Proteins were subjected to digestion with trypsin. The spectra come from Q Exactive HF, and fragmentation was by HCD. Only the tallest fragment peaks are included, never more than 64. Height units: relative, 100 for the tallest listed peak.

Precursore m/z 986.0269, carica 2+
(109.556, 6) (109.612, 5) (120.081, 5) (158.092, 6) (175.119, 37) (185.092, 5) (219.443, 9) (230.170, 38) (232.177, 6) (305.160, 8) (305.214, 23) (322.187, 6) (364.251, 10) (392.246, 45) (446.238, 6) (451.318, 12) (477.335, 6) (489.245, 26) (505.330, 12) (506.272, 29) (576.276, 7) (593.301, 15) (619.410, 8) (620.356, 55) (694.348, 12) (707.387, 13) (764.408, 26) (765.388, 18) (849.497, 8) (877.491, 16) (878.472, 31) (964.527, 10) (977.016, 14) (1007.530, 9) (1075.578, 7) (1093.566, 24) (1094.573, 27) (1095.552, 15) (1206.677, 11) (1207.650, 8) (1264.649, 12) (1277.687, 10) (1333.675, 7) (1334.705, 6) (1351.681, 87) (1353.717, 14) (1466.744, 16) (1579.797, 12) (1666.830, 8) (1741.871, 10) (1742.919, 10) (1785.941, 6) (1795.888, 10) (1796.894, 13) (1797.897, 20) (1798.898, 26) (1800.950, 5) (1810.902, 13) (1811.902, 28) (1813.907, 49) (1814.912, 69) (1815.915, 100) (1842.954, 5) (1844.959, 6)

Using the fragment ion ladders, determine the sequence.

A precursor at m/z 986.0269 with charge 2+ means a neutral mass of 1970.039 Da.

Stepping through the y ions from the C-terminus, beginning from water plus a proton (19.018):
y1 175.119: +156.101 = R
y2 322.187: +147.068 = F
y4 506.272: +184.085 = perhaps P + S (order unknown)
y5 593.301: +87.029 = S
y6 694.348: +101.047 = T
y7 765.388: +71.040 = A
y8 878.472: +113.084 = L/I
y? 1264.649: +386.177 = an unread stretch
y? 1351.681: +87.032 = S
y? 1579.797: +228.116 = perhaps D + L/I, or E + V (order unknown)
Delta (MH+ - last y): 391.25 = S with the terminal +304.21

b series, N-terminal residue first, counted from a proton (1.007):
b1 392.246: +391.239 = S with the terminal +304.21
b2 505.330: +113.084 = L/I
b3 620.356: +115.026 = D
b4 707.387: +87.031 = S
b5 764.408: +57.021 = G
b6 877.491: +113.083 = L/I
b7 964.527: +87.036 = S
b8 1093.566: +129.039 = E
b10 1277.687: +184.121 = perhaps A + L/I (order unknown)

From these steps alone: (tmtpro)-SLDSGLSELATS(184.085 Da)FR. I and L are not distinguished.

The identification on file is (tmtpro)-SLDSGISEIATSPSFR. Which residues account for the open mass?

184.085 Da is PS, whose residues add up to 184.085.
Whole peptide: calculated 1970.028 Da, measured 1970.039.

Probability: 99%
What each peak is: 1351.681: y13; 620.356: b3; 392.246: b1; 175.119: y1; 878.472: y8; 506.272: y4; 1094.573: b8 13C; 764.408: b5; 489.245: y4-NH3; 1093.566: b8; 305.214: intact tag; 765.388: y7; 877.491: b6; 593.301: y5; 977.016: precursor-H2O^2+; 707.387: b4; 694.348: y6; 1579.797: y15; 505.330: b2; 1264.649: y12; 364.251: a1; 1277.687: b10; 964.527: b7; 305.160: y2-NH3; 849.497: a6; 1333.675: y13-H2O; 576.276: y5-NH3; 158.092: y1-NH3; 322.187: y2; 477.335: a2; 120.081: Imm-F; 185.092: int SP